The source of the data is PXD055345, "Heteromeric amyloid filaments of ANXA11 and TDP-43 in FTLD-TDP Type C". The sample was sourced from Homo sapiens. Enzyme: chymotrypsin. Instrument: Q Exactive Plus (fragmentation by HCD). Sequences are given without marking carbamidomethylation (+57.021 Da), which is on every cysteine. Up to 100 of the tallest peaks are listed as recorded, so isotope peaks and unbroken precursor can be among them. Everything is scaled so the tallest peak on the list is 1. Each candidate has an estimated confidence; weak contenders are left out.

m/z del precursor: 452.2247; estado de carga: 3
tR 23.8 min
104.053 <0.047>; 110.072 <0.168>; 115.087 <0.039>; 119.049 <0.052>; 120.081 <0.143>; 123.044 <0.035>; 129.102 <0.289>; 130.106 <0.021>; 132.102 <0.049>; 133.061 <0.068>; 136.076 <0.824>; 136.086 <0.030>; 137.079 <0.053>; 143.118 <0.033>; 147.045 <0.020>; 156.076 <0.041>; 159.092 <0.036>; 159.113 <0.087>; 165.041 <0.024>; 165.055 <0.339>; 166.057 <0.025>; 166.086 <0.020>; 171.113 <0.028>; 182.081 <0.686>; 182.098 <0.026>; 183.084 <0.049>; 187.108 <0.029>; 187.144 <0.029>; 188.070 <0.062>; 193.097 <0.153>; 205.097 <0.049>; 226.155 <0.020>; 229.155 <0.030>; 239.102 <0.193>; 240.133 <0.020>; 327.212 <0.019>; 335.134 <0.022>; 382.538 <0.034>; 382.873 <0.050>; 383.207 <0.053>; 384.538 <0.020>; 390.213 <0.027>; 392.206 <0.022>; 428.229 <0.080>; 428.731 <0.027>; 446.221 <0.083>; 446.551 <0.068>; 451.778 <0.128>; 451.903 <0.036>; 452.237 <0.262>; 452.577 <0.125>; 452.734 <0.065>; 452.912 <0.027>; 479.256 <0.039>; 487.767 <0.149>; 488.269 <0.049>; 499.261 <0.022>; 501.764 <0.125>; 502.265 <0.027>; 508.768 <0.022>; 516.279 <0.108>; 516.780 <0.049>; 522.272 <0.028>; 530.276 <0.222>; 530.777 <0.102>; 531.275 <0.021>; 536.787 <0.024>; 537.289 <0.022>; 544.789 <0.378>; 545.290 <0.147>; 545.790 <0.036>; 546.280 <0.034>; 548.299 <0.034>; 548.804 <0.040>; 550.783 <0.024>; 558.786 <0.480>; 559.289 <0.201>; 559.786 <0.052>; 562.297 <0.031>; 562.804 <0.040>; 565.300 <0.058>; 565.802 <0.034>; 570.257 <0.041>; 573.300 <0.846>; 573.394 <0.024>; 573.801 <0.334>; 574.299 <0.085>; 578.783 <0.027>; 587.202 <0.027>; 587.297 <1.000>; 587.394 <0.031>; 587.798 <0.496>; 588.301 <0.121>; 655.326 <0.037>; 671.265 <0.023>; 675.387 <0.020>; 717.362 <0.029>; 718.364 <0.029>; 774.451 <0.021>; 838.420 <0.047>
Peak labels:
b14^2 587.297
imm(Y) 136.076
y1 182.081
b14^2+i 587.798
b13^2 558.786
b12^2 530.276
b13^2+i 559.289
y2 239.102
imm(F) 120.081
b11^2 501.764
b14^2+2i 588.301
b12^2+i 530.777
parent-H2O^3 446.221
b10^2 428.229
parent-H2O^3+i 446.551
imm(Y)+i 137.079
b13^2+2i 559.786
y1+i 183.084
internal GF 205.097
b10-NH3 838.420
a2 143.118
b2 171.113
b11^2+i 502.265
b14-NH3^2 578.783
b10^2+i 428.731
y4-H2O 335.134
b12^2+2i 531.275
b3 327.212
Possible identities:
- VARGGGRGSGFGGGY (very high)
Mods: none
Chemical formula: C57H87N21O18
Matched intensity: 49%
Backbone bonds with an ion: 7 of 14
Taxon: Homo sapiens
Observed mass: 1353.652 Da
Order taken from the database: V1-A2, G4-G10